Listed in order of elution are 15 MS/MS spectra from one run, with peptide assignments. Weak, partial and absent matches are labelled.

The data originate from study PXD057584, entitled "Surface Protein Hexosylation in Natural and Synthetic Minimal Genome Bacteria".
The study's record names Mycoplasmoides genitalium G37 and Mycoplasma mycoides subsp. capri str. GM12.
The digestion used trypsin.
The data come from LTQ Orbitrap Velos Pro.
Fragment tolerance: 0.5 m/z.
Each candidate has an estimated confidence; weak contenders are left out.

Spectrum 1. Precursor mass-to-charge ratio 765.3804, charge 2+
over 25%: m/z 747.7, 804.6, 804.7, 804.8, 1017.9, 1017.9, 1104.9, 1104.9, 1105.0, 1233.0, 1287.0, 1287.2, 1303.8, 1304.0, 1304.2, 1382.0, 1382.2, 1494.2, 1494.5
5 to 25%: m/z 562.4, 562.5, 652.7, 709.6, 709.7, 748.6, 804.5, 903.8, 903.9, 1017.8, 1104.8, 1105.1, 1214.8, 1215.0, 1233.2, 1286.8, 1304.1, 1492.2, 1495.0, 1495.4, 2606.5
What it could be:
1. IIAQSNVNQDENGK (prob. 90%)
Mods: none; Theoretical neutral mass: 1528.7481 Da; Cleavages seen: 7 of 13; Protein: DNA-directed RNA polymerase subunit beta (rpoB, Q6MRX6)
Fragment annotation:
m/z 562.5: y5
m/z 804.7: y7
m/z 903.8: y8
m/z 1017.9: y9
m/z 1104.9: y10
m/z 1233.0: y11
m/z 1304.0: y12
m/z 652.7: y12++
m/z 1215.0: y11-H2O
m/z 1286.8: y12-NH3

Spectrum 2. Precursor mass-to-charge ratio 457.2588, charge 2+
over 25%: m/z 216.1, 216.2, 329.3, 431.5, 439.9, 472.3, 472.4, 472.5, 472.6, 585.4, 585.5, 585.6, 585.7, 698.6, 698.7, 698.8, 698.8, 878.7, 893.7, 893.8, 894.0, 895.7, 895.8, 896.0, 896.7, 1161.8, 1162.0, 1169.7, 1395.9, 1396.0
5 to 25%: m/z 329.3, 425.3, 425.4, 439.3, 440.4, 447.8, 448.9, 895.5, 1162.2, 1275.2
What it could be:
1. TNLLNNPK (prob. 55%)
2. anything else (prob. 45%)
Fragment annotation:
m/z 472.4: y4
m/z 585.6: y5
m/z 698.7: y6
m/z 216.2: b2
m/z 329.3: b3
m/z 425.3: b4-NH3

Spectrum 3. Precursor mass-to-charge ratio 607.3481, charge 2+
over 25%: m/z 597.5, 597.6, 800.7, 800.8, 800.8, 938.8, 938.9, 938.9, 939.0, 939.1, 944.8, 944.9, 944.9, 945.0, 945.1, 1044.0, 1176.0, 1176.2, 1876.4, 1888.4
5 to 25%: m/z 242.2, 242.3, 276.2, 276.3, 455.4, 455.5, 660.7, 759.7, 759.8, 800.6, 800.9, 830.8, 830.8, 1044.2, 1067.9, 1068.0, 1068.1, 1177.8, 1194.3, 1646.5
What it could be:
1. (+57.02)-IVNAVLRDEK (prob. 35%)
2. anything else (prob. 65%)
Fragment annotation:
m/z 276.2: y2
m/z 660.7: y5
m/z 759.8: y6
m/z 830.8: y7
m/z 944.9: y8
m/z 1044.0: y9
m/z 455.4: b4
m/z 938.9: b8
m/z 1068.0: b9
m/z 242.3: a2

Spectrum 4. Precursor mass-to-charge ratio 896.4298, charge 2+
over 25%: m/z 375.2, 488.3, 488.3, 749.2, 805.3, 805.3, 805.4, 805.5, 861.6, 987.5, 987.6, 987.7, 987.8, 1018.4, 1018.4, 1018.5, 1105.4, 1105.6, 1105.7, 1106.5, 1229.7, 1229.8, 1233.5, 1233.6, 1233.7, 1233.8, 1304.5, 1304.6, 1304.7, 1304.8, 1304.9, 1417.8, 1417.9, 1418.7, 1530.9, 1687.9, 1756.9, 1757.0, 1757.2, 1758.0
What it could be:
1. NFIIAQSNVNQDEN(+0.98)GK (prob. 85%)
2. anything else (prob. 15%)
Mods: deamidation on N14; Theoretical neutral mass: 1790.8435 Da; Cleavages seen: 8 of 15; Protein: DNA-directed RNA polymerase subunit beta (rpoB, Q6MRX6)
Fragment annotation:
m/z 805.3: y7
m/z 1018.5: y9
m/z 1105.6: y10
m/z 1233.7: y11
m/z 1304.7: y12
m/z 1417.9: y13
m/z 1530.9: y14
m/z 375.2: b3
m/z 488.3: b4
m/z 987.7: b9
m/z 1229.7: b11
m/z 1418.7: y13 isotope

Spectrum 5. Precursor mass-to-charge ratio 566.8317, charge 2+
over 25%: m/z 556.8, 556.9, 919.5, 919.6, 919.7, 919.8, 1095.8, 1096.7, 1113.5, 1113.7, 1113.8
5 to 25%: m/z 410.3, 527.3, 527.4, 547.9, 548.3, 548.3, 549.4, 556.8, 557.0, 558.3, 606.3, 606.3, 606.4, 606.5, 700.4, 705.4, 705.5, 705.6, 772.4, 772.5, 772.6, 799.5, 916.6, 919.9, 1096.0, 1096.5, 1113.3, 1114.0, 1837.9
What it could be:
1. (+57.02)-GVTLVSASTLK (prob. 35%)
2. anything else (prob. 65%)
Fragment annotation:
m/z 606.3: y6
m/z 705.5: y7
m/z 919.7: y9
m/z 527.3: b5
m/z 772.5: b8
m/z 410.3: b4-H2O

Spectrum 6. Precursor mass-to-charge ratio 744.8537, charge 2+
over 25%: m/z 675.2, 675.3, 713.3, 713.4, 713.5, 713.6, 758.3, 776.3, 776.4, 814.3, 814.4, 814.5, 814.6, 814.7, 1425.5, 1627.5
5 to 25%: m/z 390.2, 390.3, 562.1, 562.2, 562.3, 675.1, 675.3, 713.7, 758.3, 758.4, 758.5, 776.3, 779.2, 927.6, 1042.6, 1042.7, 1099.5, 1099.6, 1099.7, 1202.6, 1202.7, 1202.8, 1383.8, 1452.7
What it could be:
1. (+57.02)-DNC(+57.02)DITPLIDQK (prob. 40%)
2. D(+57.02)NC(+57.02)DITPLIDQK (prob. 25%)
3. anything else (prob. 35%)
The fragments leave the site open.
Fragment annotation (best match):
m/z 390.2: y3
m/z 713.4: y6
m/z 814.5: y7
m/z 927.6: y8
m/z 1042.6: y9
m/z 1202.7: y10
m/z 562.2: b4
m/z 675.3: b5
m/z 776.3: b6
m/z 1099.6: b9
m/z 758.3: b6-H2O

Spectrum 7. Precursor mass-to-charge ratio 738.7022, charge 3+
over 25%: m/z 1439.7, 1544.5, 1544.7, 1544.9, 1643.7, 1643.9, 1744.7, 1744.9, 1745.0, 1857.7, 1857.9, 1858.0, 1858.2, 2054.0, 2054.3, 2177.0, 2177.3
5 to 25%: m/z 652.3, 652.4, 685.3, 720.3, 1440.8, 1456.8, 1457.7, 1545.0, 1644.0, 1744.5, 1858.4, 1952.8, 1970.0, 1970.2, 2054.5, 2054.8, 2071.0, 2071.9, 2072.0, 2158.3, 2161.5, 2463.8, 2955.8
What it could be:
1. AATILTVSDNLNDHSN(+0.98)DLTAK (prob. 10%)
2. AATILTVSDN(+0.98)LNDHSNDLTAK (prob. 10%)
3. AATILTVSDNLN(+0.98)DHSNDLTAK (prob. 5%)
4. anything else (prob. 75%)
The fragments leave the site open.
Fragment annotation (best match):
m/z 1457.7: y13
m/z 1544.7: y14
m/z 1643.9: y15
m/z 1744.9: y16
m/z 1858.0: y17
m/z 2072.0: y19
m/z 720.3: y13-H2O++
m/z 652.4: b7-H2O

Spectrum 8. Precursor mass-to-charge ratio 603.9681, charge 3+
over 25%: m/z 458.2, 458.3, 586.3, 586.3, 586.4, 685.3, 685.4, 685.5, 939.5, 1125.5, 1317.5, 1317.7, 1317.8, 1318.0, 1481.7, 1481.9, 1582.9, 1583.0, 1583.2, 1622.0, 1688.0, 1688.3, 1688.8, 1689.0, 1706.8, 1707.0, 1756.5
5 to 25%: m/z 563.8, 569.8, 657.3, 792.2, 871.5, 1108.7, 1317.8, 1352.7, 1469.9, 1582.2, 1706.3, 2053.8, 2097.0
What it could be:
1. STDLHSLGQWVQEGPR (prob. 85%)
2. anything else (prob. 15%)
Mods: none; Theoretical neutral mass: 1808.8806 Da; Cleavages seen: 6 of 15; Protein: Glucose-6-phosphate isomerase (pgi, Q6MTA3)
Fragment annotation:
m/z 458.2: y4
m/z 586.3: y5
m/z 685.4: y6
m/z 871.5: y7
m/z 1622.0: y14
m/z 939.5: b9
m/z 1125.5: b10
m/z 1352.7: b12
m/z 1481.9: b13

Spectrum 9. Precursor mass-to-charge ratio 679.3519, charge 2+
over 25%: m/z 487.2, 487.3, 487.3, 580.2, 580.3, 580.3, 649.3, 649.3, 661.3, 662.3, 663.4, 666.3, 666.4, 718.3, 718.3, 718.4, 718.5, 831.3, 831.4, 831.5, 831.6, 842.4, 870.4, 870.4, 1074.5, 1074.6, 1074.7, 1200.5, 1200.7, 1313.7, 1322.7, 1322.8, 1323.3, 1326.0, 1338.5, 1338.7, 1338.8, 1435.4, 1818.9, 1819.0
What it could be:
1. IGINEIDEAIDR (prob. 65%)
2. anything else (prob. 35%)
Fragment annotation:
m/z 718.3: y6
m/z 831.4: y7
m/z 1074.6: y9

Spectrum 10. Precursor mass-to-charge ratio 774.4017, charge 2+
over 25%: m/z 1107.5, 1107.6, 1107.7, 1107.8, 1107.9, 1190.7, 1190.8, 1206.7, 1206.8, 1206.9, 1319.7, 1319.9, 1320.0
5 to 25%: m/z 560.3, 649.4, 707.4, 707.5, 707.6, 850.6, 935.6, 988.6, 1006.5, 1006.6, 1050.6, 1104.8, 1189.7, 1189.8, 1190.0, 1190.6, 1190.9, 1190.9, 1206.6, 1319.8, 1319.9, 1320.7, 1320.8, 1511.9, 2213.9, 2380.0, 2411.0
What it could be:
1. VQ(+0.98)IVGDDLFTTNPK (prob. 85%)
2. anything else (prob. 15%)
Mods: deamidation on Q2; Theoretical neutral mass: 1546.7879 Da; Cleavages seen: 8 of 13; Protein: Enolase (eno, Q6MTZ2)
Fragment annotation:
m/z 560.3: y5
m/z 707.5: y6
m/z 935.6: y8
m/z 1050.6: y9
m/z 1107.6: y10
m/z 1206.8: y11
m/z 1319.9: y12
m/z 988.6: b9
m/z 1190.7: b11
m/z 1189.8: y11-NH3

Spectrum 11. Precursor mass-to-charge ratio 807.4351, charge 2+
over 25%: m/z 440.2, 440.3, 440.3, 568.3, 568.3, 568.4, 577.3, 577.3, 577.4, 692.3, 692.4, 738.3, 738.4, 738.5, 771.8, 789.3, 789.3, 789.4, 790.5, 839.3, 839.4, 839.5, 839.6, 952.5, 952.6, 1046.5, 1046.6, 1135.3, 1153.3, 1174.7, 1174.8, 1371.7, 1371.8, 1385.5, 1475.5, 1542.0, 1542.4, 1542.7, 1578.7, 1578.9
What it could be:
1. SLGQ(+0.98)FQLTGIQPAPR (prob. 50%)
2. SLGQFQ(+0.98)LTGIQPAPR (prob. 25%)
3. anything else (prob. 25%)
The fragments leave the site open.
Fragment annotation (best match):
m/z 440.3: y4
m/z 568.3: y5
m/z 738.4: y7
m/z 839.5: y8
m/z 952.5: y9
m/z 1046.6: b10
m/z 1174.7: b11

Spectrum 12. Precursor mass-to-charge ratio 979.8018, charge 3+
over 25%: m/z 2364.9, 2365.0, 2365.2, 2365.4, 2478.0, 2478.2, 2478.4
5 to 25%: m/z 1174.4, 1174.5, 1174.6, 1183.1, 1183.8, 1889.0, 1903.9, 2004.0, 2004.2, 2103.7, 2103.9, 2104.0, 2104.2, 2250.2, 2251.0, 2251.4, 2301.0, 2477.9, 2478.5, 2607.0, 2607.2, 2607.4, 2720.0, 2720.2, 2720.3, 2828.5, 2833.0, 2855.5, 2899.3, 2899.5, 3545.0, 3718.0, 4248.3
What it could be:
1. LTNEINM(+15.99)SQEEVNLIIDKDSEDNQK selected as M+2 (prob. 85%)
2. anything else (prob. 15%)
Mods: oxidation on M7; Theoretical neutral mass: 2934.3764 Da; Cleavages seen: 5 of 24; Protein: Chromosome partition protein Smc (smc, A0AAE2EHZ2)
Fragment annotation:
m/z 1889.0: y16
m/z 2103.9: y18
m/z 2365.2: y20
m/z 1183.1: y20++
m/z 2478.2: y21
m/z 2607.2: y22
m/z 1174.5: y10-NH3 or y20-NH3++

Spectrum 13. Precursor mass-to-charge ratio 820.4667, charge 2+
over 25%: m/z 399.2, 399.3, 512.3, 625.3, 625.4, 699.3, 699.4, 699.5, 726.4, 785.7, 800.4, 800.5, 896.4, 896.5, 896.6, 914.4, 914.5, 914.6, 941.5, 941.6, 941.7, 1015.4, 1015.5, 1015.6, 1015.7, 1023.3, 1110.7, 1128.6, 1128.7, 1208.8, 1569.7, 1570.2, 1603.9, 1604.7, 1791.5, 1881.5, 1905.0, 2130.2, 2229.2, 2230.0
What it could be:
1. (+57.02)-DLIILTNTPVAGVEK (prob. 70%)
2. anything else (prob. 30%)
Fragment annotation:
m/z 699.4: y7
m/z 800.5: y8
m/z 914.5: y9
m/z 1015.5: y10
m/z 1128.6: y11
m/z 399.2: b3
m/z 512.3: b4
m/z 625.4: b5
m/z 726.4: b6
m/z 941.6: b8
m/z 1208.8: b11

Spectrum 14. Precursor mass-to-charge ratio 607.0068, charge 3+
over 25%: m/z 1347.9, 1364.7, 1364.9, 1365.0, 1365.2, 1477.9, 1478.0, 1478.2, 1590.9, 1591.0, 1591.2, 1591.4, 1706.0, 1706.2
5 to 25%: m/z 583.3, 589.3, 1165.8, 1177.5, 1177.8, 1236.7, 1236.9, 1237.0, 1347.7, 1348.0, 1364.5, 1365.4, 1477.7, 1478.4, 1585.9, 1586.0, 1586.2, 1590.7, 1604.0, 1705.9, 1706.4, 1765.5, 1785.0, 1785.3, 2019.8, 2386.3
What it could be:
1. IDLIQAEGINNLIH(+57.02)AK (prob. 25%)
2. IDLIQAE(+57.02)GINNLIHAK (prob. 10%)
3. anything else (prob. 65%)
The fragments leave the site open.
Fragment annotation (best match):
m/z 1165.8: y10
m/z 1236.9: y11
m/z 1365.0: y12
m/z 1478.0: y13
m/z 1591.2: y14
m/z 1706.2: y15
m/z 583.3: b5 or y10++

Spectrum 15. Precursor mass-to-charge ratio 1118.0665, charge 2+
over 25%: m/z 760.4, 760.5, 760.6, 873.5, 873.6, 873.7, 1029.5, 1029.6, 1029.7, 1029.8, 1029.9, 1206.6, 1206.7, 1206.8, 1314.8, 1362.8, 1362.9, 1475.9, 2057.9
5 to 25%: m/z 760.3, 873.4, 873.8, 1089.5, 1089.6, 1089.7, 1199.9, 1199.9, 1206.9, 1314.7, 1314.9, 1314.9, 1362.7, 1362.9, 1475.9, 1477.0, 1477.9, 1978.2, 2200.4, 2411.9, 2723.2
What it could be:
1. (+57.02)-TVSLNDAYDAVGVISQAVNNK (prob. 35%)
2. anything else (prob. 65%)
Fragment annotation:
m/z 760.5: y7
m/z 873.6: y8
m/z 1029.7: y10
m/z 1199.9: y12
m/z 1314.8: y13
m/z 1477.9: y14
m/z 1978.2: y19
m/z 1206.7: b11
m/z 1362.9: b13
m/z 1475.9: b14
m/z 1089.6: b10-H2O
m/z 1477.0: b14 isotope